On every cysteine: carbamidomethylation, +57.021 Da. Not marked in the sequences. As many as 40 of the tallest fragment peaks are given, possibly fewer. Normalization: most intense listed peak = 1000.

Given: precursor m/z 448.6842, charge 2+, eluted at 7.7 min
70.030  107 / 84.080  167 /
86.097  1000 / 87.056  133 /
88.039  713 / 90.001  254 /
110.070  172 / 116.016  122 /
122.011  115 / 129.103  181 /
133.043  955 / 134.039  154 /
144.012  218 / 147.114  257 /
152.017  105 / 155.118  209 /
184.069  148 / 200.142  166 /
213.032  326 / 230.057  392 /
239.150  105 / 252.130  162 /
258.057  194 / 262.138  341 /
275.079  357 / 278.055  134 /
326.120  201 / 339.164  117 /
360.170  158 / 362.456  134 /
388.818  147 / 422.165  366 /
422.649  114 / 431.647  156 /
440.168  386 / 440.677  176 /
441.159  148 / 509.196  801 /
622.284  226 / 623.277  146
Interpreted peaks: 147.11: y1, 262.14: y2, 422.17: y3, 509.20: y4, 622.28: y5, 275.08: b2, 129.10: y1-H2O, 258.06: b2-NH3, 133.04: a1, 360.17: a3, 440.17: precursor-NH3^2, 84.08: K-NH3 immonium, 86.10: L/I immonium, 87.06: N immonium, 88.04: D immonium
Sequence: CNISCDK, probability 98%
Modifications: only the fixed ones
Error: +1.2 ppm
Matched intensity: 60%
Cleavages seen: 5 of 6
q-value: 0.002
Observed mass: 895.354 Da
Residues whose order the peaks leave open: C1-N2

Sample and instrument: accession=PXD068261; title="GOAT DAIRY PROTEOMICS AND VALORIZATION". Origin (species): Capra hircus. The sample: strain: Murciano-Granadina; material: mature milk whey; time: full lactation; method: reversed-phase LC-MS/MS, positive mode, Q-TOF. Protease used: trypsin.